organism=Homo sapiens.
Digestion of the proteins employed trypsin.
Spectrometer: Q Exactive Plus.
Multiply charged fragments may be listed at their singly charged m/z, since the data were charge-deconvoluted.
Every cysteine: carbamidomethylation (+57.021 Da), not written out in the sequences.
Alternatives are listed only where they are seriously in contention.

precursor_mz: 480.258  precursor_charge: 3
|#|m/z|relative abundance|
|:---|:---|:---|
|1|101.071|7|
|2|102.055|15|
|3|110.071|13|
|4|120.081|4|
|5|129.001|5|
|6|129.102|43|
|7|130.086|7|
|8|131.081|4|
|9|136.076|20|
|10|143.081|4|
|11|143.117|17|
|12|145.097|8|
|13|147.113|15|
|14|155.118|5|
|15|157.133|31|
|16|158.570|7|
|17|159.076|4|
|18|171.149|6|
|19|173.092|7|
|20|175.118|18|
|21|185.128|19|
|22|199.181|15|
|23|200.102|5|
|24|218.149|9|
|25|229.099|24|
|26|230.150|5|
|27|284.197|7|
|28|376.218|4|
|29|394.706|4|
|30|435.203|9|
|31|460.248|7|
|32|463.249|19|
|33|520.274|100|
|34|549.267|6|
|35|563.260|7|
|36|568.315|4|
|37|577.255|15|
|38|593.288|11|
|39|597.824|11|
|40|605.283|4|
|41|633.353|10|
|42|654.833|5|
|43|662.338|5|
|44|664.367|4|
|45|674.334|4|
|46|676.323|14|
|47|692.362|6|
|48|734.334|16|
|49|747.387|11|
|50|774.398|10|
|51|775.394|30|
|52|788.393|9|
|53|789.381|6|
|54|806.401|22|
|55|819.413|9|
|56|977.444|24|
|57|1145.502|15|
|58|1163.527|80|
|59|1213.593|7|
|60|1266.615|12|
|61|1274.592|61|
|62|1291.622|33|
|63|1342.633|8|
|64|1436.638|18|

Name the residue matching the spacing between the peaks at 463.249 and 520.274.
Peak-to-peak difference 57.025; matches glycine (G), residue mass 57.021.

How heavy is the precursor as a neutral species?
The expression (m/z − 1.00728) × 3 evaluates to 1437.752 Da.

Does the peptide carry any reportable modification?
No, there is none to report.

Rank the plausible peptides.
ATKYEVNIGSSAAK - 99%

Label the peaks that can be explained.
imm. E (102.055); y1-H2O (129.102); y1-NH3 (130.086); imm. Y (136.076); y3++ (145.097); y1 (147.113); b2 (173.092); y2 (218.149); y4 (376.218); b7-H2O++ (394.706); b8++ (460.248); y5 (463.249); y6 (520.274); b5 (593.288); y7 (633.353); a6 (664.367); b6 (692.362); y8 (747.387); b7-H2O (788.393); b7-NH3 (789.381); b7 (806.401)

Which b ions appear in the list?
b2, b5, b6, b7 and b8.

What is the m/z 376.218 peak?
m/z 376.218 is due to y4, that is, the last 4 residues (SAAK), charge 1+.

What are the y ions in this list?
y1, y2, y3, y4, y5, y6, y7 and y8.

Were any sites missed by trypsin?
The peptide has 1, after K3.